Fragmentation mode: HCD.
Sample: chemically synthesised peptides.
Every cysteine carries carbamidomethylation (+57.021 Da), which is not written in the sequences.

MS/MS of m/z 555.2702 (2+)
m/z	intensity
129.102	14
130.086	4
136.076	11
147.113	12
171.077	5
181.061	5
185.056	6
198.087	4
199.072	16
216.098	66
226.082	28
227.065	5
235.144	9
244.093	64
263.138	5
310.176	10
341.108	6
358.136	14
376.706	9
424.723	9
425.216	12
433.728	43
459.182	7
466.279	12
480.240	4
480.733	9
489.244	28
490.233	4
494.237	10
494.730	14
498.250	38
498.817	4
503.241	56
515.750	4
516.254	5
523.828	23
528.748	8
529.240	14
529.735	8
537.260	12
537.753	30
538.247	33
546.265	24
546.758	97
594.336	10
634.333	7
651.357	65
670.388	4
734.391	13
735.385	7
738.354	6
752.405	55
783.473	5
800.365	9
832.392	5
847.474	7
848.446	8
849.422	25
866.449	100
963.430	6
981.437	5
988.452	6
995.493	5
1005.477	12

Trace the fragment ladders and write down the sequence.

The precursor appears at m/z 555.2702 with charge 2+; its neutral mass is 1108.526 Da.

y series from the C-terminal end, starting value H2O + H+ (19.018):
y1 147.113: +128.095 = K
y2 310.176: +163.063 = Y
y3 466.279: +156.103 = R
y4 594.336: +128.057 = Q
y5 651.357: +57.021 = G
y6 752.405: +101.048 = T
y7 866.449: +114.044 = N
y8 995.493: +129.044 = E
Whole peptide (MH+) minus the last y ion: 114.04 = N

Start at 1.007 (a proton) and follow the b series from the N-terminus:
b2 244.093: +243.086 = tentatively D + Q, or E + N, or G + W, order unknown
b3 358.136: +114.043 = N
b4 459.182: +101.046 = T
b? 800.365: +341.183 = an unassigned stretch
b? 963.430: +163.065 = Y
Remainder from the last b ion to MH+ minus water: 128.09 = K

NENTGQRYK, calculated mass 1108.526 Da, is the peptide that was matched.

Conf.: 0.99
Fragment assignments: y1-H2O 129.102 | y1-NH3 130.086 | immonium Y 136.076 | y1 147.113 | a2 216.098 | b2-H2O 226.082 | b2-NH3 227.065 | b2 244.093 | y2 310.176 | b3-NH3 341.108 | b3 358.136 | y6++ 376.706 | y7-H2O++ 424.723 | y7-NH3++ 425.216 | y7++ 433.728 | b4 459.182 | y3 466.279 | y8-H2O++ 489.244 | y8++ 498.250 | parent-H2O++ 546.265 | parent-NH3++ 546.758 | y4 594.336 | y5-NH3 634.333 | y5 651.357 | y6-H2O 734.391 | y6-NH3 735.385 | y6 752.405 | b7 800.365 | y7-H2O 848.446 | y7-NH3 849.422 | y7 866.449 | b8 963.430 | y8 995.493